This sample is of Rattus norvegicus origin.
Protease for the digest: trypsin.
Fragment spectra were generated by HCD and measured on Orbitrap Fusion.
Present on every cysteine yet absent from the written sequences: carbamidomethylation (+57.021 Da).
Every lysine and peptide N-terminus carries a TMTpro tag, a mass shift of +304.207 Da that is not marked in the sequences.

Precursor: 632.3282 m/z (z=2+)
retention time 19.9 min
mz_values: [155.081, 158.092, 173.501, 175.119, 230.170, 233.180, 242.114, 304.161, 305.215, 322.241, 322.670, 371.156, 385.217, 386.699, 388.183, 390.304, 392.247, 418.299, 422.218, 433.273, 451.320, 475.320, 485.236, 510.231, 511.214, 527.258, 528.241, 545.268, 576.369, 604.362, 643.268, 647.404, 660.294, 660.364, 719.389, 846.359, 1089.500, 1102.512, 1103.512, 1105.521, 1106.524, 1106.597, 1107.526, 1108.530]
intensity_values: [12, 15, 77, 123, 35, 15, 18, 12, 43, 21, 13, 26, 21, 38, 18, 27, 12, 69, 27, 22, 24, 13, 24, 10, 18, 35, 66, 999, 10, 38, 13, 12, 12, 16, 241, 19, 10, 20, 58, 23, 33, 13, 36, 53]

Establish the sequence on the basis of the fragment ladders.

For precursor m/z 632.3282 and charge 2+: neutral mass 1262.642 Da.

y series, read from the C-terminus, starting from water plus a proton (19.018):
y1 175.119: +156.101 = R
y2 304.161: +129.042 = E
y? 545.268: +241.107 = a stretch of undetermined residues
y? 660.294: +115.026 = D
y? 846.359: +186.065 = possibly W, or A + D, or E + G
Beyond the last y ion, up to the whole peptide (MH+): 417.29 = L/I with the terminal +304.21

b ions in order from the N-terminus, measured from a proton (1.007):
b1 418.299: +417.292 = L/I with the terminal +304.21
b2 475.320: +57.021 = G
b3 604.362: +129.042 = E
b4 719.389: +115.027 = D

The steps fix LGED(241.107 Da)ER, where a mass stands for residues that they leave open. I and L are not distinguished.

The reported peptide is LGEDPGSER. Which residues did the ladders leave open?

Gap 241.107 -> PGS (241.106)
Total: 1262.643 Da calculated, 1262.642 Da from the precursor.

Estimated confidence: 99%
Fragment ions:
155.081 → internal PG
158.092 → y1-NH3
175.119 → y1
242.114 → internal PGS
304.161 → y2
305.215 → whole tag
371.156 → internal PGSE
390.304 → a1
418.299 → b1
475.320 → b2
527.258 → y5-H2O
528.241 → y5-NH3
545.268 → y5
576.369 → a3
604.362 → b3
643.268 → y6-NH3
660.294 → y6
719.389 → b4
846.359 → y8